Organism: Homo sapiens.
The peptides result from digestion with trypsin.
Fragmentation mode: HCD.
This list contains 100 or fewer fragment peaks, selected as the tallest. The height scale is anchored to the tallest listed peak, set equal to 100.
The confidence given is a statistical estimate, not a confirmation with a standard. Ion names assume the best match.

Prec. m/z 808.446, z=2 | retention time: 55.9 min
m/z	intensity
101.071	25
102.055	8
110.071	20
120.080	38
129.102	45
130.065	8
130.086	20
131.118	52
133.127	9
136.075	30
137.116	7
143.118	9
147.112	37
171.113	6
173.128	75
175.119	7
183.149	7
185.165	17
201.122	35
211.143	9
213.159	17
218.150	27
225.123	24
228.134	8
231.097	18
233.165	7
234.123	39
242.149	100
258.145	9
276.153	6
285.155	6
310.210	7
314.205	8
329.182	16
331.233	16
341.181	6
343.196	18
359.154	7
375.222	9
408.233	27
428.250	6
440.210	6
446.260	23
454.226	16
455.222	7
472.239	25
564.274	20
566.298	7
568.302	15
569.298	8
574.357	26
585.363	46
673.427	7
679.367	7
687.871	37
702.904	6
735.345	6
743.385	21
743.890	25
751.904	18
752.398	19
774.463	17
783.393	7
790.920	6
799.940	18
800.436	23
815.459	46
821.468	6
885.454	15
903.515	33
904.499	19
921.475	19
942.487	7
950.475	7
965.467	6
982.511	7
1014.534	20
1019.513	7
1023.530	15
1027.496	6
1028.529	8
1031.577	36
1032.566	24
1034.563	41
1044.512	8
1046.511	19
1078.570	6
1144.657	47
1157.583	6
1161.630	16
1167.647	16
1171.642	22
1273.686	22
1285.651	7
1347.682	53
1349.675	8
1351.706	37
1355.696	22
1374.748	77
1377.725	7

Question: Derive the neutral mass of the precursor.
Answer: 1614.877 Da, found by subtracting 1.00728 from the m/z and multiplying the difference by 2.

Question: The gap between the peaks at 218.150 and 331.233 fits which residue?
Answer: The gap is 113.083, which matches leucine or isoleucine (L/I), residue mass 113.084.

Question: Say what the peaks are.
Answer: y1 +K at 147.112; y2 +A at 218.150; y3 +L at 331.233; y4 +D at 446.260; y5 +K at 574.357; y6 +V at 673.427; y7 +T at 774.463; y8 +E at 903.515; y9 +Q at 1031.577; y10 +L at 1144.657; y11 +E at 1273.686; y12 +T at 1374.748; y12^2 at 687.871; y13^2 +Q at 751.904; b2 +IQ at 242.149; b3 +T at 343.196; b4 +E at 472.239; b11 at 1285.651; y1-18 at 129.102; y1-17 at 130.086; y2-17 at 201.122; y3-17 at 314.205; y4-18 at 428.250; y9-17 at 1014.534; y12-17^2 at 679.367; y13-17^2 at 743.385; b2-17 at 225.123; b4-18 at 454.226; b4-17 at 455.222; b5-17 at 568.302; precursor-17^2 at 799.940; int. QTE at 359.154; imm(Q) at 101.071; imm(E) at 102.055; y13-17^2 isotope at 743.890; precursor-17^2 isotope at 800.436

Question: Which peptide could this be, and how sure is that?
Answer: IQTELQETVKDLAK
How sure: confident
Other candidates: -

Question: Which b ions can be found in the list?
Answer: b2, b3, b4 and b11.

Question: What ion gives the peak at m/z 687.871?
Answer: m/z 687.871: y12^2, the last 12 residues (TELQETVKDLAK), charge 2+.

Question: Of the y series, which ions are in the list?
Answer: y1, y2, y3, y4, y5, y6, y7, y8, y9, y10, y11, y12 and y13.